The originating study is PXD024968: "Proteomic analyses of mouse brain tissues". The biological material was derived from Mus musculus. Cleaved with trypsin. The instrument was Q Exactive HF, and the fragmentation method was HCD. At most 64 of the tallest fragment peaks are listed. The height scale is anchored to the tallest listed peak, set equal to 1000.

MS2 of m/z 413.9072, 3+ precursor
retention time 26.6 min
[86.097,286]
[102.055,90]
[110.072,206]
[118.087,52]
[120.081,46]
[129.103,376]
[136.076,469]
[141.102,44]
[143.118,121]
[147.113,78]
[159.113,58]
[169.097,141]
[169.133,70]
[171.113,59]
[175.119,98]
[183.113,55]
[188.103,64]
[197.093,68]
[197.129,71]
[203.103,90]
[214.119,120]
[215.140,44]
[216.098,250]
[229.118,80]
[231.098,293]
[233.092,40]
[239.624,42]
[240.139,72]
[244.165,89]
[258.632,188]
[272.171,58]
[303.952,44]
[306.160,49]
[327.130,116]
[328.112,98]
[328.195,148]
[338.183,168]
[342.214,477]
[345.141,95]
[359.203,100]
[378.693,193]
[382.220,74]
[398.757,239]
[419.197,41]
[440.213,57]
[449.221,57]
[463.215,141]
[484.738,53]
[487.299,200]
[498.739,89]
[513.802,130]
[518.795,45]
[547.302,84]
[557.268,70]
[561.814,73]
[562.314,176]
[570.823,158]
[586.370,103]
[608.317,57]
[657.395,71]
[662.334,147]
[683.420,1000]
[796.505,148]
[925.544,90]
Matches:
* VNTELPVKSPR | 99%
Modified residues: none
Calculated monoisotopic mass: 1238.6983 Da
Precursor error: +1.2 ppm
Bond coverage: 10 of 10
Precursor neutral mass: 1238.700 Da
Stretches of unproven order: none
Marked peaks: {"683.42": "y6", "342.21": "y6(2+)", "231.10": "internal-TE", "86.10": "L/I immonium", "216.10": "internal-NT", "398.76": "y7(2+)", "487.30": "y4", "562.31": "y10-17(2+)", "570.82": "y10(2+)", "796.51": "y7", "513.80": "y9(2+)", "214.12": "b2", "327.13": "internal-NTE-18", "586.37": "y5", "359.20": "y3", "175.12": "y1", "345.14": "internal-NTE", "102.06": "E immonium", "203.10": "internal-TE-28", "925.54": "y8", "561.81": "y10-18(2+)", "197.13": "internal-PV", "169.13": "internal-PV-28", "197.09": "b2-17", "188.10": "internal-NT-28", "272.17": "y2"}